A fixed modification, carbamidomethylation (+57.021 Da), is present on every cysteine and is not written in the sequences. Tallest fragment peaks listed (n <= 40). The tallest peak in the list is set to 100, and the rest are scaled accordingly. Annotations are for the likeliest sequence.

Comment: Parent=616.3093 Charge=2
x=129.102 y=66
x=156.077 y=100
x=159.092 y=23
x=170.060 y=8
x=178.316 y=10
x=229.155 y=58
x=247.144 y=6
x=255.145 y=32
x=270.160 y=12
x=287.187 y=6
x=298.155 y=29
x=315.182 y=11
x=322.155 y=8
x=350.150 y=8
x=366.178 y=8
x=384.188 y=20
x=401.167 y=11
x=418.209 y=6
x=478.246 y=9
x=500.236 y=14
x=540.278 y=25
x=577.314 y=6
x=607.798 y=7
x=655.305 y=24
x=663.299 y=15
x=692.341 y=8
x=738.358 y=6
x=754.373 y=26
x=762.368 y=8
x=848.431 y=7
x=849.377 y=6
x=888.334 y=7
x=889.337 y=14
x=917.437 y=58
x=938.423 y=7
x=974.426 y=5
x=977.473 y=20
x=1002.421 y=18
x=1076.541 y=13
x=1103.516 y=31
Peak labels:
y1: 156.077
imm(W): 159.092
y2: 255.145
a2: 287.187
b2-NH3: 298.155
b2: 315.182
WY-CO internal: 322.155
WY internal: 350.150
y3-H2O: 366.178
y3: 384.188
DGVE internal: 401.167
b3: 478.246
y5: 540.278
b4: 577.314
parent-NH3 2+: 607.798
y6: 655.305
b5: 692.341
y7: 754.373
b7: 848.431
y8: 917.437
b8: 977.473
b9: 1076.541
y9: 1103.516
Shortlist:
1. KWYVDGVEVH: 0.99
Mods: none
Molecular formula: C58H82N14O16
Monoisotopic mass: 1230.6033 Da
Precursor mass error: +0.6 ppm
Matched intensity: 65%
Protein match: Immunoglobulin heavy constant gamma 3 (IGHG3, P01860)
Species: Homo sapiens
Order taken from the database: G6-V7

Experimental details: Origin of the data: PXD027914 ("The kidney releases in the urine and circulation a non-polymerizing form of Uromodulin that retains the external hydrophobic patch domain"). Source species: Homo sapiens. Recorded for this sample: method: Orbitrap Fusion Lumos, chymotrypsin digest, EThcD. Digestion: chymotrypsin. Fragmentation mode: HCD.